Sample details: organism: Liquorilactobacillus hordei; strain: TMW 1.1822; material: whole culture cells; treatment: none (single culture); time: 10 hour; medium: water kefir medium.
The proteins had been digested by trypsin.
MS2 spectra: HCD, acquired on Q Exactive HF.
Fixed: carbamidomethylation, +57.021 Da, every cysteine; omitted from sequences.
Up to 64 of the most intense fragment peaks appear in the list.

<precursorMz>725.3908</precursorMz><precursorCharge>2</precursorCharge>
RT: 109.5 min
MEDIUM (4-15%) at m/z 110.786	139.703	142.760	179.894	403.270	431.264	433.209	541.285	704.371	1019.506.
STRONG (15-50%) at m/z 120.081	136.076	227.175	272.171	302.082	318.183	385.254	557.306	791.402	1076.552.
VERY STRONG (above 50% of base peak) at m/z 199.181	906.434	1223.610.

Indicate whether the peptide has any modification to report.
No, none to report.

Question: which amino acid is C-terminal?
Arginine, written R.

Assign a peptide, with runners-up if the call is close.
{"IIFGLDSFGDIPR": "near certain"}

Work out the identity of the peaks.
120.081 immonium F, 199.181 a2, 227.175 b2, 272.171 y2, 318.183 internal IFG, 385.254 y3, 403.270 a4, 431.264 b4, 433.209 internal FGLD, 557.306 y5, 704.371 y6, 791.402 y7, 906.434 y8, 1019.506 y9, 1223.610 y11

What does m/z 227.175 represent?
m/z 227.175, ion b2, the first 2 residues (II), charge 1+.